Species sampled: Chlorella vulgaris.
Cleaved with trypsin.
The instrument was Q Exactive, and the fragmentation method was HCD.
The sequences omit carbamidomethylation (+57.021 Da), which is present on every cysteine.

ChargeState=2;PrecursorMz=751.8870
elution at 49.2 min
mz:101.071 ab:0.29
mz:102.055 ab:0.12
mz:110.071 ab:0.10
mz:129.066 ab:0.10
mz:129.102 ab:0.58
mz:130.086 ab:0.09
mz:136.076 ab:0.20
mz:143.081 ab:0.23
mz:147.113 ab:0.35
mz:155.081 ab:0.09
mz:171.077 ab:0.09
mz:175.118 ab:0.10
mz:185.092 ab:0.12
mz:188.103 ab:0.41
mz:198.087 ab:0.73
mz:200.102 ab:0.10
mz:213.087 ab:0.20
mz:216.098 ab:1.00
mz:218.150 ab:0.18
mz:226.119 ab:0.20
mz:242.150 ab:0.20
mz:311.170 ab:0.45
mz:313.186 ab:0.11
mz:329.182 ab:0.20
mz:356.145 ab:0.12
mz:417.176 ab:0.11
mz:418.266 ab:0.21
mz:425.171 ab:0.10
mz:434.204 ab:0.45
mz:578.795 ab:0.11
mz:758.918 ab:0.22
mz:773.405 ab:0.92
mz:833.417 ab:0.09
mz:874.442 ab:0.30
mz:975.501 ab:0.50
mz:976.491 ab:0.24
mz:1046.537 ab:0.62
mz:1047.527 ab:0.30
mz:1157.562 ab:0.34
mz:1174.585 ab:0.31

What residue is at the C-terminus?
That is lysine (K).

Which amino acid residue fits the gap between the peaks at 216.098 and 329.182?
The observed gap, 113.084, agrees with the residue mass of leucine or isoleucine (L/I), 113.084.

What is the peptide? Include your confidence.
NTIQATTPEESLAK
Posterior probability: 99%

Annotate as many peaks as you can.
101.07 -> imm Q, 102.06 -> imm E, 129.10 -> y1-H2O, 130.09 -> y1-NH3, 147.11 -> y1, 188.10 -> a2, 198.09 -> b2-H2O, 200.10 -> internal QA, 216.10 -> b2, 218.15 -> y2, 242.15 -> internal IQ, 311.17 -> b3-H2O, 313.19 -> internal IQA, 329.18 -> b3, 356.15 -> internal PEE, 418.27 -> y4, 578.80 -> y11-H2O(2+), 773.41 -> y7, 975.50 -> y9, 1046.54 -> y10, 1157.56 -> y11-NH3, 1174.59 -> y11

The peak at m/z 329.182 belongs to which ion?
The ion observed at m/z 329.182 is b3. It represents the first 3 residues (NTI), charge 1+.

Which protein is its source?
Uncharacterized protein (D9Q98_008086, A0A9D4TG05), residues 113 to 126.

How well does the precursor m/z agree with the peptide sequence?
Using the theoretical m/z of 751.8885, one obtains an error of -2.0 ppm.

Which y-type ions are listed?
y1, y2, y4, y7, y9, y10 and y11.